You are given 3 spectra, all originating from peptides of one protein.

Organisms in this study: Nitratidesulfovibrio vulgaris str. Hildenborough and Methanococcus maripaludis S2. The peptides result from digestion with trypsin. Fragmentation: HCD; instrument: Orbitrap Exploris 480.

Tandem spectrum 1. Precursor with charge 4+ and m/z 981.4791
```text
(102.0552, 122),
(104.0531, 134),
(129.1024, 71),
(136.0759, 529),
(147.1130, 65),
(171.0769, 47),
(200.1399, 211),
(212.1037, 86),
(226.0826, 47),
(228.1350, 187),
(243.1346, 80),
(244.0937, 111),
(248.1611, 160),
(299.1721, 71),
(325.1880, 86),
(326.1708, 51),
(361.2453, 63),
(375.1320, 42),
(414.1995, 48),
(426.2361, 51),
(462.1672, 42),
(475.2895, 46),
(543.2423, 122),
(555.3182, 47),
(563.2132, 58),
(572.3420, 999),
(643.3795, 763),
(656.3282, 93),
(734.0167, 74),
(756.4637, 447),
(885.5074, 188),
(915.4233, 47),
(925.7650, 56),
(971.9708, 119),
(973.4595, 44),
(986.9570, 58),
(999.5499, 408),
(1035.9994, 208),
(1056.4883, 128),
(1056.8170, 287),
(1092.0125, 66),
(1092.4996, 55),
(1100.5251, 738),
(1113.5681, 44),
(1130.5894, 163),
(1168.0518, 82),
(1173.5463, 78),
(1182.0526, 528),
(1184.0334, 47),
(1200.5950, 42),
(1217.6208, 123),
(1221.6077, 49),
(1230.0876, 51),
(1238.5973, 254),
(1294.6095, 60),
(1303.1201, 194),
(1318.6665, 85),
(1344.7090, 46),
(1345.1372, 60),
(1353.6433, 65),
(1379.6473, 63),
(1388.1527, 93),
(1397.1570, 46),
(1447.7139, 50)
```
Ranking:
1. NLADEIKSMYEYRESLQEYLETSMNEIAPNLTK (prob. 0.99)
Identified fragments: 102.06 [immonium E]; 104.05 [immonium M]; 129.10 [y1-H2O+]; 136.08 [immonium Y]; 147.11 [y1+]; 200.14 [a2+]; 212.10 [internal-PN]; 226.08 [internal-NE-H2O]; 228.14 [b2+]; 243.13 [internal-EI]; 244.09 [internal-NE]; 248.16 [y2+]; 299.17 [b3+]; 325.19 [internal-PNL]; 361.25 [y3+]; 375.13 [internal-MNE]; 414.20 [b4+]; 426.24 [internal-PNLT]; 462.17 [internal-SMNE]; 475.29 [y4+]; 543.24 [b5+]; 555.32 [y5-NH3+]; 572.34 [y5+]; 643.38 [y6+]; 656.33 [b6+]; 734.02 [b18+++]; 756.46 [y7+]; 885.51 [y8+]; 915.42 [b15++]; 971.97 [b16++]; 999.55 [y9+]; 1036.00 [b17++]; 1056.49 [b26+++]; 1056.82 [b26+++ isotope]; 1092.01 [b18-NH3++]; 1100.53 [b18++]; 1113.57 [y10-NH3+]; 1130.59 [y10+]; 1173.55 [b19-NH3++]; 1182.05 [b19++]; 1200.60 [y11-NH3+]; 1217.62 [y11+]; 1230.09 [b20-NH3++]; 1238.60 [b20++]; 1294.61 [b11+]; 1303.12 [b21++]; 1318.67 [y12+]; 1345.14 [b22-NH3++]; 1353.64 [b22++]; 1388.15 [b23-H2O++]; 1397.16 [b23++]; 1447.71 [y13+]

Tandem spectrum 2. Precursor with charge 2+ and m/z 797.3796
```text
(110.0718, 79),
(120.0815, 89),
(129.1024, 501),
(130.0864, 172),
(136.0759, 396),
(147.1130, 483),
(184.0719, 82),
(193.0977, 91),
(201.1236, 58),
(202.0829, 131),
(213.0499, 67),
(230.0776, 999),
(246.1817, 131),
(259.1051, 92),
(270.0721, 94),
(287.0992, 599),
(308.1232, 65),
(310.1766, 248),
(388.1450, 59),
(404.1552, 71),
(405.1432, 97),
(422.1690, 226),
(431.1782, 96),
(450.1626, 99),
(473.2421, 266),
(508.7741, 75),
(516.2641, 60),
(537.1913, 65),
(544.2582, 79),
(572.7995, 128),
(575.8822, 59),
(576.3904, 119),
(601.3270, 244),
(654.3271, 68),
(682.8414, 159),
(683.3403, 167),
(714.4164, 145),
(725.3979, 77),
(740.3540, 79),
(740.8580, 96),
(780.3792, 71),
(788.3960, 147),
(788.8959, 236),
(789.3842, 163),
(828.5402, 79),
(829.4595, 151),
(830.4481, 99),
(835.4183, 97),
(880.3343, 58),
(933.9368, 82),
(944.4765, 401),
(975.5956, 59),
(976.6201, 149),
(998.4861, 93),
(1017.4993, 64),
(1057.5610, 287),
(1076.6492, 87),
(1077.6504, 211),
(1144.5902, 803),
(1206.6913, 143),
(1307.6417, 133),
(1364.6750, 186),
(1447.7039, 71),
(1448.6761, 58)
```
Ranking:
1. NDGYSLDDIKYYK (prob. 0.99)
Identified fragments: 129.10 [y1-H2O+]; 130.09 [y1-NH3+]; 136.08 [immonium Y]; 147.11 [y1+]; 201.12 [internal-SL]; 202.08 [a2+]; 213.05 [b2-NH3+]; 230.08 [b2+]; 259.11 [a3+]; 270.07 [b3-NH3+]; 287.10 [b3+]; 308.12 [internal-GYS]; 310.18 [y2+]; 422.17 [a4+]; 431.18 [internal-SLDD]; 450.16 [b4+]; 473.24 [y3+]; 537.19 [b5+]; 572.80 [y9++]; 654.33 [y10++]; 682.84 [y11++]; 683.34 [y11++ isotope]; 714.42 [y5+]; 740.35 [y12++]; 740.86 [y12++ isotope]; 880.33 [b8+]; 944.48 [y7+]; 1057.56 [y8+]; 1144.59 [y9+]; 1364.68 [y11+]

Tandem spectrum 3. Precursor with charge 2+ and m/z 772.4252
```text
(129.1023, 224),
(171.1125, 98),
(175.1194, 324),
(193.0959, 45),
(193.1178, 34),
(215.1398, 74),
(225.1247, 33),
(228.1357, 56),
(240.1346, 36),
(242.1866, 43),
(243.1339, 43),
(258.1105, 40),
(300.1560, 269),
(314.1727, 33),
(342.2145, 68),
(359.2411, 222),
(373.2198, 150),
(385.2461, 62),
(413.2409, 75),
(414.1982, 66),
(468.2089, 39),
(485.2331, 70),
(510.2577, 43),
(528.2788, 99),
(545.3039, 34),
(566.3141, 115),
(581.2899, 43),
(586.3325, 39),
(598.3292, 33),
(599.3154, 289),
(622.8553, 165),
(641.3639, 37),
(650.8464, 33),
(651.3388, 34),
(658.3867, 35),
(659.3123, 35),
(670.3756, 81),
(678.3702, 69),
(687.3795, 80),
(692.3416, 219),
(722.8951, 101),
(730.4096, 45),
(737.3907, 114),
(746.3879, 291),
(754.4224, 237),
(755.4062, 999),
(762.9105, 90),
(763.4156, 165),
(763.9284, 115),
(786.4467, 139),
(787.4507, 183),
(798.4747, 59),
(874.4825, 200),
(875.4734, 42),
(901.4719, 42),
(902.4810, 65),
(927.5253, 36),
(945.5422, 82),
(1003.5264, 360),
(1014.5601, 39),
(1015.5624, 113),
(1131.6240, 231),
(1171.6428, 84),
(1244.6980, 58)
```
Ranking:
1. VAEIKEKFPEPTR (prob. 0.90)
Identified fragments: 171.11 [b2+]; 175.12 [y1+]; 215.14 [internal-EI-CO]; 225.12 [internal-EI-H2O]; 242.19 [internal-IK]; 243.13 [internal-EI]; 300.16 [b3+]; 314.17 [internal-AEI]; 373.22 [y3+]; 385.25 [a4+]; 413.24 [b4+]; 485.23 [y4-NH3+]; 566.31 [y9++]; 599.32 [y5+]; 622.86 [y10++]; 670.38 [b6+]; 678.37 [y11-H2O++]; 687.38 [y11++]; 722.90 [y12++]; 746.39 [y6+]; 763.42 [parent-H2O++]; 798.47 [b7+]; 874.48 [y7+]; 927.53 [b8-H2O+]; 945.54 [b8+]; 1003.53 [y8+]; 1131.62 [y9+]; 1171.64 [b10+]; 1244.70 [y10+]

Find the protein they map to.
RNA 2'-O-methyl modification protein (NOP5/NOP56) (MMP0596, Q6LZM8, Methanococcus maripaludis).

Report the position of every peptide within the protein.
NDGYSLDDIKYYK (20-32), NLADEIKSMYEYRESLQEYLETSMNEIAPNLTK (224-256), VAEIKEKFPEPTR (359-371).

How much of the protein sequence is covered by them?
59 of 476 residues (12%).